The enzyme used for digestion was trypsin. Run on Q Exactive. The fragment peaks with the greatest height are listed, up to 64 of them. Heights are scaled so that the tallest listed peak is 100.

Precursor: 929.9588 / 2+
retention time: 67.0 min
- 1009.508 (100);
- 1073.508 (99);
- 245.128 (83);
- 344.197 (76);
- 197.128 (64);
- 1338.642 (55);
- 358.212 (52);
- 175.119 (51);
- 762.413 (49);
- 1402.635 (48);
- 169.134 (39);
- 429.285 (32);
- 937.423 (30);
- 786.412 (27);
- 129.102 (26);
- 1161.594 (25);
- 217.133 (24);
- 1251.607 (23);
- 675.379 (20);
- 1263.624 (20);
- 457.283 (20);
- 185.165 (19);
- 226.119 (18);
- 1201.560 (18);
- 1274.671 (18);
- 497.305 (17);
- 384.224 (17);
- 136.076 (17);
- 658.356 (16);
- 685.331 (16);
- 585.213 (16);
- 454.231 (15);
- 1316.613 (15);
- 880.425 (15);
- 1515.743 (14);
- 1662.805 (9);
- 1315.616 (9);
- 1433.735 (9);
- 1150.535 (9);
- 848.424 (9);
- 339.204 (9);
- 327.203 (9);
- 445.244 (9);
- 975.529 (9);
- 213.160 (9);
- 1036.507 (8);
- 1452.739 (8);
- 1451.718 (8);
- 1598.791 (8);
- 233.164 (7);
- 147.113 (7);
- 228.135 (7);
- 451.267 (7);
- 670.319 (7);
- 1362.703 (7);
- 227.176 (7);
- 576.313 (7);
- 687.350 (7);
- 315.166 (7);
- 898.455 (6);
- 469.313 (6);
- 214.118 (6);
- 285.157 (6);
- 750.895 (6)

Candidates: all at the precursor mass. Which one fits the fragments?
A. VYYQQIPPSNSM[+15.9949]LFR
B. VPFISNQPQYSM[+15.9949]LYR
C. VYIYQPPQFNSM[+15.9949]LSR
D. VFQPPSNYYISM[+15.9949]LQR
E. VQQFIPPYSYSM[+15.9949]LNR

B - VPFISNQPQYSM[+15.9949]LYR.

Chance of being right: 0.99
Fragment ions:
- y1, 175.12
- y3, 451.27
- y5, 685.33
- y8, 1073.51
- y9, 1201.56
- y10, 1315.62
- y11, 1402.64
- y12, 1515.74
- y13, 1662.81
- y14 2+, 880.43
- b2, 197.13
- b3, 344.20
- b4, 457.28
- b6, 658.36
- b7, 786.41
- y8-CH4SO, 1009.51
- y10-CH4SO, 1251.61
- y11-CH4SO, 1338.64
- y12-CH4SO, 1451.72
- y13-CH4SO, 1598.79
- y14-CH4SO 2+, 848.42
- a2, 169.13
- a4, 429.29
- int ISN, 315.17
- int PFI, 358.21
- int PFIS, 445.24
- int PFISNQ, 687.35
- imm. Y, 136.08
Likely also present: LVGGVAVINVGAATETEMK [z=2] - y1 147.11, b2 213.16, b4 327.20, b6 497.31, y9 937.42, y11 1150.54, y12 1263.62, y14 1433.74